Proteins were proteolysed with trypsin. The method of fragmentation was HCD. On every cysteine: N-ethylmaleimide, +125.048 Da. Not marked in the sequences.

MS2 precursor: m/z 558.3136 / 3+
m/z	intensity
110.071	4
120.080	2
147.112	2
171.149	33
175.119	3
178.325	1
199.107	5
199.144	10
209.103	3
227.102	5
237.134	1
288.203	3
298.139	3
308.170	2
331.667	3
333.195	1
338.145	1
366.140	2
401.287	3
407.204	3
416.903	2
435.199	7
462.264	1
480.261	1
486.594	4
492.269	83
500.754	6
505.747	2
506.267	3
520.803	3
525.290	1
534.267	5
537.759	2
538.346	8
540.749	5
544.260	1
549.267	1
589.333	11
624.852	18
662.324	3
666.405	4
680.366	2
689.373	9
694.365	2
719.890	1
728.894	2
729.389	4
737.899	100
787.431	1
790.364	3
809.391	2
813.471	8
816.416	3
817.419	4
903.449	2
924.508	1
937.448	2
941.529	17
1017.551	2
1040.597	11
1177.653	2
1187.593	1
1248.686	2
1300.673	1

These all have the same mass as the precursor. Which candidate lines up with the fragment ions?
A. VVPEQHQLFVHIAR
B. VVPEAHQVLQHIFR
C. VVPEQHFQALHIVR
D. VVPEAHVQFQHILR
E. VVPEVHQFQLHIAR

The peptide is VVPEAHVQFQHILR (D). Number of matched b and y ions: 9 for A, 12 for B, 7 for C, 17 for D and 9 for E.

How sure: 0.99
Assignments: 175.119 y1, 288.203 y2, 401.287 y3, 538.346 y4, 666.405 y5, 813.471 y6, 941.529 y7, 1040.597 y8, 520.803 y8^2, 1177.653 y9, 589.333 y9^2, 1248.686 y10, 624.852 y10^2, 689.373 y11^2, 737.899 y12^2, 492.269 y12^3, 787.431 y13^2, 525.290 y13^3, 199.144 b2, 924.508 y7-17, 680.366 y11-18^2, 728.894 y12-18^2, 729.389 y12-17^2, 171.149 a2, 199.107 internal PE-28, 209.103 internal AH, 227.102 internal PE, 237.134 internal HV, 298.139 internal PEA, 308.170 internal AHV, 338.145 internal EAH, 435.199 internal PEAH, 534.267 internal PEAHV, 662.324 internal PEAHVQ, 110.071 Imm-H, 120.080 Imm-F